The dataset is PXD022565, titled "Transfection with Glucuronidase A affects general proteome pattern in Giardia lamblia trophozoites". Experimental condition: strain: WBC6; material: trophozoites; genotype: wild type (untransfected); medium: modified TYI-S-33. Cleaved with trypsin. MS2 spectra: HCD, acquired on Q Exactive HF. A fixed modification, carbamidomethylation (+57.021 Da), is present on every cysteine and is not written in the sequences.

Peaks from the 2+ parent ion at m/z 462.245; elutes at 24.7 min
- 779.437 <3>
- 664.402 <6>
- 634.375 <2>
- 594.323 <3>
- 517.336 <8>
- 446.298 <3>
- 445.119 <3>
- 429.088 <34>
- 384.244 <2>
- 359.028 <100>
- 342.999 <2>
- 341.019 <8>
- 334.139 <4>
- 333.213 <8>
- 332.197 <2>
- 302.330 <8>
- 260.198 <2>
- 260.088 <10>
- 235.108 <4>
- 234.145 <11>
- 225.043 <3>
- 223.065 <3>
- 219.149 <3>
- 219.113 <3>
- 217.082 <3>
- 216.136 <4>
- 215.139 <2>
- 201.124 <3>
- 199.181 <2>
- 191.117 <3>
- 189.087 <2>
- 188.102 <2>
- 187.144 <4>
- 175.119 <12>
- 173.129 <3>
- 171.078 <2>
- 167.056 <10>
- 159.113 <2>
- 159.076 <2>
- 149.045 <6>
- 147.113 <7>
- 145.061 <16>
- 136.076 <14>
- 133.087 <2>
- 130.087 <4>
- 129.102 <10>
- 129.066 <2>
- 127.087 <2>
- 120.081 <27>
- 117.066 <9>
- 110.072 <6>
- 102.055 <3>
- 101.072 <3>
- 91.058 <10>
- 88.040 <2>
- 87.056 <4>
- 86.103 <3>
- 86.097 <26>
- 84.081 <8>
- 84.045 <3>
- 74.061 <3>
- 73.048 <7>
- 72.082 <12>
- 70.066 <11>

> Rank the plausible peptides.
SGDFAIVSK
Assignment confidence: 0.99

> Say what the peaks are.
Imm-F (120.081), Imm-L/I (86.097), b2 (145.061), Imm-V (72.082), y2 (234.145), y1-18 (129.102), b3 (260.088), a2 (117.066), y5 (517.336), y3 (333.213), Imm-K-17 (84.081), y1 (147.113), y6 (664.402), internal-DFA (334.139), y1-17 (130.087), y2-18 (216.136), y7 (779.437), y4 (446.298), Imm-D (88.040), y4-17^2 (215.139), internal-FAI (332.197)

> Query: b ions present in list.
b2 and b3.

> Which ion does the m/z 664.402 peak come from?
The m/z 664.402 peak is y6, meaning the last 6 residues (FAIVSK), charge 1+.